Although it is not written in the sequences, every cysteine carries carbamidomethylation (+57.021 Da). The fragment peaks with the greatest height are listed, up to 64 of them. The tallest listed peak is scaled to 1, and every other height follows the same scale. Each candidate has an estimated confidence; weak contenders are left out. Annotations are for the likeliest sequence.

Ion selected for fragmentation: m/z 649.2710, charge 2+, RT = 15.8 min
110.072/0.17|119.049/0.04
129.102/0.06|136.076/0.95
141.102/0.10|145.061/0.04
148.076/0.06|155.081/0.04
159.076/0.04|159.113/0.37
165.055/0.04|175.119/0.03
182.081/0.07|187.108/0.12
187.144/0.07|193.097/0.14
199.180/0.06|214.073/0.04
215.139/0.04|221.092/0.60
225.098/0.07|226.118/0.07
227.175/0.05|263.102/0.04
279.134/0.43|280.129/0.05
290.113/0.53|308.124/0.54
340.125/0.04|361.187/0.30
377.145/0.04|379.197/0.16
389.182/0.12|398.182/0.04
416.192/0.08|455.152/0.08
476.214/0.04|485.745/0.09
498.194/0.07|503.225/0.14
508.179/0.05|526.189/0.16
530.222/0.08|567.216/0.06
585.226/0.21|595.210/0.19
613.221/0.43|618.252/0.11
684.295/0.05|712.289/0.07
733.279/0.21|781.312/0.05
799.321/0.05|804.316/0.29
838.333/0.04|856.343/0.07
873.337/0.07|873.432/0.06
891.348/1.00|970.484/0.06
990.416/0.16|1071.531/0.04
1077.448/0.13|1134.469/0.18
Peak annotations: y1 = 182.08, y2 = 279.13, y3 = 416.19, y4 = 503.23, y5 = 618.25, y6 = 733.28, y7 = 804.32, y8 = 891.35, y9 = 990.42, y10 = 1077.45, y11 = 1134.47, b2 = 221.09, b3 = 308.12, y3-H2O = 398.18, y8-H2O = 873.34, y10-H2O^2+ = 530.22, b3-H2O = 290.11, b4-H2O = 389.18, b5-H2O = 476.21, a2 = 193.10, a3 = 280.13, int GS = 145.06, int SA = 159.08, int SV-CO = 159.11, int SV = 187.11, int SH = 225.10, int DSH = 340.13, int DDSH = 455.15, immonium H = 110.07, immonium Y = 136.08
Peptide: YGSVSADDSHPY
Estimated probability: 0.99
Could also be: none close
Elemental formula: C56H76N14O22
Calculated monoisotopic mass: 1296.5259 Da
Precursor mass error: +1.2 ppm
Backbone bonds with an ion: 11 of 11
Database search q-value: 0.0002
Observed mass: 1296.527 Da
Peptide ends: one end was not made by the enzyme

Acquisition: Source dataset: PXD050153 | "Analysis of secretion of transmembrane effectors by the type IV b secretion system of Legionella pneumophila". Sample source (organism): Legionella pneumophila. Proteins were subjected to digestion with trypsin. The mass spectrometer used was Q Exactive, with HCD as the fragmentation method.